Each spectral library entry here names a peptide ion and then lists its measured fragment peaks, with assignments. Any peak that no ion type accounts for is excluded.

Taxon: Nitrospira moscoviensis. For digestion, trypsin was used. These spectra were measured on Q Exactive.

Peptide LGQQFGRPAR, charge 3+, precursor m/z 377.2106
m=86.097 h=100 = immonium L/I;
m=101.071 h=20 = immonium Q;
m=112.087 h=14 = immonium R-NH3;
m=120.080 h=67 = immonium F;
m=175.118 h=26 = y1;
m=343.205 h=15 = y3;
m=416.230 h=12 = y7²⁺;
m=480.256 h=11 = y8²⁺;
m=500.253 h=10 = y9-NH3²⁺;
m=508.769 h=88 = y9²⁺;
m=814.420 h=13 = y7-NH3
Confidence: 99%

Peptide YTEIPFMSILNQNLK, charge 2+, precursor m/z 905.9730
m=129.101 h=18 = y1-H2O;
m=136.075 h=41 = immonium Y;
m=147.112 h=12 = y1;
m=237.121 h=23 = a2;
m=247.106 h=100 = b2-H2O;
m=265.117 h=20 = b2;
m=358.212 h=10 = int(IPF);
m=376.148 h=89 = b3-H2O;
m=394.159 h=34 = b3;
m=485.269 h=8 = y4-NH3;
m=616.341 h=18 = y5;
m=729.412 h=17 = y6;
m=929.540 h=16 = y8;
m=1060.570 h=15 = y9;
m=1304.696 h=55 = y11
Confidence: 99%

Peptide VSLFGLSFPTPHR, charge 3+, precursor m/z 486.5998
m=110.072 h=6 = immonium H;
m=120.080 h=100 = immonium F;
m=159.113 h=22 = a2;
m=171.112 h=13 = int(GL);
m=173.128 h=18 = int(SL-CO);
m=175.118 h=35 = y1;
m=187.108 h=13 = b2;
m=199.106 h=8 = int(PT);
m=201.122 h=9 = int(SL);
m=240.133 h=10 = int(GLS-H2O);
m=258.144 h=8 = int(GLS);
m=304.169 h=10 = y5²⁺;
m=318.179 h=8 = int(LFG);
m=392.200 h=9 = y3-NH3;
m=409.228 h=39 = y3;
m=510.276 h=10 = y4;
m=589.315 h=19 = y5-H2O;
m=607.330 h=68 = y5;
m=754.396 h=7 = y6;
m=841.424 h=19 = y7;
m=1011.521 h=11 = y9
Confidence: 99%

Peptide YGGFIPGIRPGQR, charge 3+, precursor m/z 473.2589
m=112.087 h=4 = immonium R-NH3;
m=120.080 h=20 = immonium F;
m=127.086 h=4 = int(PG-CO);
m=136.075 h=100 = immonium Y;
m=155.081 h=4 = int(PG);
m=175.118 h=19 = y1;
m=183.148 h=12 = int(IP-CO);
m=193.097 h=5 = a2;
m=205.096 h=4 = int(GF);
m=211.144 h=4 = int(IP);
m=221.090 h=9 = b2;
m=262.117 h=11 = int(GGF);
m=278.112 h=4 = b3;
m=432.243 h=14 = y8-NH3²⁺;
m=440.757 h=26 = y8²⁺;
m=457.250 h=5 = y4;
m=497.301 h=7 = y9²⁺;
m=570.829 h=3 = y10²⁺;
m=599.342 h=14 = y11²⁺;
m=622.331 h=3 = b12²⁺;
m=627.854 h=35 = y12²⁺;
m=863.480 h=13 = y8-NH3;
m=880.498 h=5 = y8
Confidence: 99%

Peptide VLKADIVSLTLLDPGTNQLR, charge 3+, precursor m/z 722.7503
m=173.127 h=5 = int(SL-CO);
m=175.118 h=14 = y1;
m=185.163 h=6 = a2;
m=197.128 h=8 = int(LT-H2O);
m=201.122 h=10 = int(SL);
m=215.138 h=6 = int(LT);
m=273.118 h=7 = int(GTN);
m=393.216 h=19 = y7²⁺;
m=520.821 h=5 = b10²⁺;
m=527.316 h=7 = b5;
m=631.348 h=8 = y5;
m=640.404 h=6 = b6;
m=688.375 h=8 = y6;
m=739.459 h=6 = b7;
m=785.424 h=100 = y7;
m=900.449 h=15 = y8;
m=1013.532 h=9 = y9;
m=1153.717 h=5 = b11
Confidence: 99%